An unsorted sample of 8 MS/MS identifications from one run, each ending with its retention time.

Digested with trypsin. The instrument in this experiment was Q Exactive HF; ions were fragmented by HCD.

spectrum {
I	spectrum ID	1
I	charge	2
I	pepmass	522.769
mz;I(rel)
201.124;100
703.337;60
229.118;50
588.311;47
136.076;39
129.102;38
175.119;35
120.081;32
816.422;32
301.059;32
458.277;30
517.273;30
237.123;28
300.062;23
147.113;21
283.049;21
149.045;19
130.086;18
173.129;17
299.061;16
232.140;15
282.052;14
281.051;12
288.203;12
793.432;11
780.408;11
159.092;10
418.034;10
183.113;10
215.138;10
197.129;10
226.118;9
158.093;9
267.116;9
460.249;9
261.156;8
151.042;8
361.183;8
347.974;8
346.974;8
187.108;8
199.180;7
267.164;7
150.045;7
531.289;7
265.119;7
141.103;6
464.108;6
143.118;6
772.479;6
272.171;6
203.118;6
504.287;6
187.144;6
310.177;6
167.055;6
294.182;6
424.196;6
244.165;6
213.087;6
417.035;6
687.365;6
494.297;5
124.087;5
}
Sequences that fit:
1. DLLDAGVEGR (99%)
Peak identities:
175.119 → y1
232.140 → y2
361.183 → y3
460.249 → y4
517.273 → y5
588.311 → y6
703.337 → y7
816.422 → y8
229.118 → b2
158.093 → y1-NH3
201.124 → a2
Elution time: 17.8 minutes

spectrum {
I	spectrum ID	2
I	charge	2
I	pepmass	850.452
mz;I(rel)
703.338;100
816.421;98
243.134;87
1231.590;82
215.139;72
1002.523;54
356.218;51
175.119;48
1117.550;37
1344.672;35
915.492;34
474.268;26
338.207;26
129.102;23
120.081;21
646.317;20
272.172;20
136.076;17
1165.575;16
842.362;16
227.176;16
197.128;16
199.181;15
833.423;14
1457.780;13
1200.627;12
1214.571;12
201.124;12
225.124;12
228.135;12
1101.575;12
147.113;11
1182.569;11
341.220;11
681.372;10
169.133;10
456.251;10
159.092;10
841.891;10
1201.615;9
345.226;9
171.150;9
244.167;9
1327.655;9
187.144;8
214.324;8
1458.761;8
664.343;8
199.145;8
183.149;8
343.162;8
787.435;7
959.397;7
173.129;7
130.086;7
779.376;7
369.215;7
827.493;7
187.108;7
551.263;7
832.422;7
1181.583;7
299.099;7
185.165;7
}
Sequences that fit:
1. EILLNDSVIGGDEAVR (90%)
Peak identities:
175.119 → y1
345.226 → y3
474.268 → y4
646.317 → y6
703.338 → y7
816.421 → y8
915.492 → y9
1002.523 → y10
1117.550 → y11
1231.590 → y12
1344.672 → y13
243.134 → b2
356.218 → b3
1214.571 → y12-NH3
1327.655 → y13-NH3
225.124 → b2-H2O
338.207 → b3-H2O
215.139 → a2
187.108 → internal-SV
199.181 → internal-IL-CO
227.176 → internal-IL
228.135 → internal-LN
341.220 → internal-LLN
343.162 → internal-LND
Elution time: 21.3 minutes

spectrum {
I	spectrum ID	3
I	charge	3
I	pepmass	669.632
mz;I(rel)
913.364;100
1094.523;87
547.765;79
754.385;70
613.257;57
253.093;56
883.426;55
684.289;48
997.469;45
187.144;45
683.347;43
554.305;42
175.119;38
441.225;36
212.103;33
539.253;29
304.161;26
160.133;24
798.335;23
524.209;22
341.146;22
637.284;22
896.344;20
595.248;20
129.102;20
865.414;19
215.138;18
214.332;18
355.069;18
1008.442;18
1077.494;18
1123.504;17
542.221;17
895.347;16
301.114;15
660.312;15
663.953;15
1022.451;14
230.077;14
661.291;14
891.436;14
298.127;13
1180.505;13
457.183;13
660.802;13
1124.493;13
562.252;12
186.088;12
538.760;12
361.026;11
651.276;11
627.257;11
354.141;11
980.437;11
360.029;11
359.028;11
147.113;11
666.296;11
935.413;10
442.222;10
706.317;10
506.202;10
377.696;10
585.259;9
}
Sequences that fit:
1. HDTSTAANDPNEAELHER (99%)
Peak identities:
175.119 → y1
304.161 → y2
441.225 → y3
554.305 → y4
683.347 → y5
754.385 → y6
377.696 → y6^2
883.426 → y7
997.469 → y8
1094.523 → y9
547.765 → y9^2
935.413 → y17^2
253.093 → b2
354.141 → b3
542.221 → b5
613.257 → b6
684.289 → b7
798.335 → b8
913.364 → b9
457.183 → b9^2
627.257 → b12^2
865.414 → y7-H2O
980.437 → y8-NH3
1077.494 → y9-NH3
538.760 → y9-H2O^2
539.253 → y9-NH3^2
524.209 → b5-H2O
595.248 → b6-H2O
298.127 → b6-H2O^2
895.347 → b9-H2O
896.344 → b9-NH3
585.259 → a6
663.953 → p-NH3^3
186.088 → internal-AN
212.103 → internal-PN
230.077 → internal-ND
301.114 → internal-AND
341.146 → internal-PNE
Elution time: 9.2 minutes

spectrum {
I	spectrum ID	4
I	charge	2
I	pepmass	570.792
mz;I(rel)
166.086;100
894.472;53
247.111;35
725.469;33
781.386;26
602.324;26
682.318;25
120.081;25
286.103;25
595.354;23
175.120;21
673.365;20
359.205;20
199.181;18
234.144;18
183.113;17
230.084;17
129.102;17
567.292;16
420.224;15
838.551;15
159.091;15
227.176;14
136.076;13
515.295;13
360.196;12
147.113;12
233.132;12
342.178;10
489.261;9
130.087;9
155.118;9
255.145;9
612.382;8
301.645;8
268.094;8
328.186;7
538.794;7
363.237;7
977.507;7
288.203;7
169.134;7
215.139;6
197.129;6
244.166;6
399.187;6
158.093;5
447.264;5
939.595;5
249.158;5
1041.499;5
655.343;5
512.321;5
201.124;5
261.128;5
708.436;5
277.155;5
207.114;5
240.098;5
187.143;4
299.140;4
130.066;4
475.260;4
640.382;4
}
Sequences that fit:
1. VM(+15.99)LVDFWSK (99%)
Peak identities:
147.113 → y1
234.144 → y2
420.224 → y3
567.292 → y4
682.318 → y5
781.386 → y6
894.472 → y7
1041.499 → y8
247.111 → b2
360.196 → b3
129.102 → y1-H2O
130.087 → y1-NH3
977.507 → y8-CH4SO
183.113 → b2-CH4SO
538.794 → p-CH4SO^2
328.186 → internal-LVD
120.081 → F immonium
159.091 → W immonium
Elution time: 24.1 minutes

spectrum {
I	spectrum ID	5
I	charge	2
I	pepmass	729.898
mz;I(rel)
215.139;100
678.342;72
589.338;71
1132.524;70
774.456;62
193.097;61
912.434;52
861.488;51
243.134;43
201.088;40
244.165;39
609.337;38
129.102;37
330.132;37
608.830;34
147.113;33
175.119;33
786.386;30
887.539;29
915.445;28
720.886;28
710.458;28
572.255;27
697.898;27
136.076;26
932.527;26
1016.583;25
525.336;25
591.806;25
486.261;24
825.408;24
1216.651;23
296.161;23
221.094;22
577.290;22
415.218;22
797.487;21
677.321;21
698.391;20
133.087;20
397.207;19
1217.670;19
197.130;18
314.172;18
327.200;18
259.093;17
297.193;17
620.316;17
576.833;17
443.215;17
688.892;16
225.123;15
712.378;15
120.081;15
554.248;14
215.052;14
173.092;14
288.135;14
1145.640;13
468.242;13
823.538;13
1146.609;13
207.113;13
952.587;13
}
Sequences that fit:
1. EIAEEIGKPVM(+15.99)VK (99%)
Peak identities:
147.113 → y1
589.338 → y5
774.456 → y7
887.539 → y8
1016.583 → y9
1216.651 → y11
608.830 → y11^2
243.134 → b2
314.172 → b3
443.215 → b4
572.255 → b5
129.102 → y1-H2O
525.336 → y5-CH4SO
710.458 → y7-CH4SO
823.538 → y8-CH4SO
952.587 → y9-CH4SO
576.833 → y11-CH4SO^2
225.123 → b2-H2O
296.161 → b3-H2O
554.248 → b5-H2O
215.139 → a2
415.218 → a4
697.898 → p-CH4SO^2
720.886 → p-H2O^2
330.132 → internal-AEE
609.337 → y11^2 isotope
Elution time: 14.2 minutes

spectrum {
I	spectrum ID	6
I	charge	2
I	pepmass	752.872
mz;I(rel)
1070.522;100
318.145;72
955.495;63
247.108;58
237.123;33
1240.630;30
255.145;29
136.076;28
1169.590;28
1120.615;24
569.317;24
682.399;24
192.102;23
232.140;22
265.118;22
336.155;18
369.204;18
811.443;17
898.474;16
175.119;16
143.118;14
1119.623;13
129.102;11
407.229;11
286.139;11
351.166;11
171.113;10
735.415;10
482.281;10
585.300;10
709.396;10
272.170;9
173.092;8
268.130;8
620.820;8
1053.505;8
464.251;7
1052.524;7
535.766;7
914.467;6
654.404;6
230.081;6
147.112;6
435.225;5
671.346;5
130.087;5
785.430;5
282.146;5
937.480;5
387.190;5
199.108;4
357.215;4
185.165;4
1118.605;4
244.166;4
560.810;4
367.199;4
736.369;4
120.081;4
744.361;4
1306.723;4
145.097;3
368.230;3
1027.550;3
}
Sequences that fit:
1. YTAVDGSELSLHGR (99%)
Peak identities:
175.119 → y1
232.140 → y2
482.281 → y4
569.317 → y5
682.399 → y6
811.443 → y7
898.474 → y8
955.495 → y9
1070.522 → y10
535.766 → y10^2
1169.590 → y11
585.300 → y11^2
1240.630 → y12
620.820 → y12^2
671.346 → y13^2
265.118 → b2
336.155 → b3
435.225 → b4
937.480 → y9-H2O
1053.505 → y10-NH3
247.108 → b2-H2O
318.145 → b3-H2O
237.123 → a2
407.229 → a4
744.361 → p-NH3^2
143.118 → internal-AV-CO
145.097 → internal-TA-CO
171.113 → internal-AV
173.092 → internal-TA
286.139 → internal-AVD
387.190 → internal-TAVD
136.076 → Y immonium
Elution time: 14.6 minutes

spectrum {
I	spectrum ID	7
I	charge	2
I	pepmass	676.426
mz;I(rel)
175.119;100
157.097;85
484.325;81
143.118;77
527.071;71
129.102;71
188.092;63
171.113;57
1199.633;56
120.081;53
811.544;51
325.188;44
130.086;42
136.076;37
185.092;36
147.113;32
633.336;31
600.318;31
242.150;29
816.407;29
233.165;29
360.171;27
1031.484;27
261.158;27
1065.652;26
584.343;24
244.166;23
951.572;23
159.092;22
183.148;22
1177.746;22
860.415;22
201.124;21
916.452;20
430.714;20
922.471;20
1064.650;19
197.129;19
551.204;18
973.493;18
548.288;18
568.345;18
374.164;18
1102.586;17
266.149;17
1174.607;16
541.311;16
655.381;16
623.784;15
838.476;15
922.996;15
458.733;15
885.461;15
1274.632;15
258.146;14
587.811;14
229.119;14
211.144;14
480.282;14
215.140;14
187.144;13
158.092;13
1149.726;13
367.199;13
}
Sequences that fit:
1. AVVDRPSIILLR (99%)
Peak identities:
175.119 → y1
811.544 → y7
484.325 → y8^2
171.113 → b2
541.311 → b5
838.476 → b8
951.572 → b9
1064.650 → b10
1177.746 → b11
158.092 → y1-NH3
1065.652 → y9-NH3
367.199 → b4-H2O
143.118 → a2
Elution time: 19.8 minutes

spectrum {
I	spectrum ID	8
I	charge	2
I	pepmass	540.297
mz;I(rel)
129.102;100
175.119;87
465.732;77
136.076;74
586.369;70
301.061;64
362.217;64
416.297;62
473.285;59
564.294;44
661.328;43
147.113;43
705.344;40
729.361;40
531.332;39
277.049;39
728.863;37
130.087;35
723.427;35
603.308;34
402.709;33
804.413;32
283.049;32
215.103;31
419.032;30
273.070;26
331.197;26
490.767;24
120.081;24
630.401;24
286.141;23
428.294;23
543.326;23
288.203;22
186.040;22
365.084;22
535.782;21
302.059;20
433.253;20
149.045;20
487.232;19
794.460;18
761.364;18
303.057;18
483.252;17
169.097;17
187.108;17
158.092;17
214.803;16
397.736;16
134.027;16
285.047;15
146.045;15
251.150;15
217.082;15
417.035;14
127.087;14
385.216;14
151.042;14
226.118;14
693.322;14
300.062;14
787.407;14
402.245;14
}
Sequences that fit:
1. VDAAHLAVQR (90%)
Peak identities:
175.119 → y1
402.245 → y3
473.285 → y4
586.369 → y5
723.427 → y6
362.217 → y6^2
794.460 → y7
397.736 → y7^2
433.253 → y8^2
490.767 → y9^2
215.103 → b2
286.141 → b3
158.092 → y1-NH3
385.216 → y3-NH3
187.108 → a2
Elution time: 11.5 minutes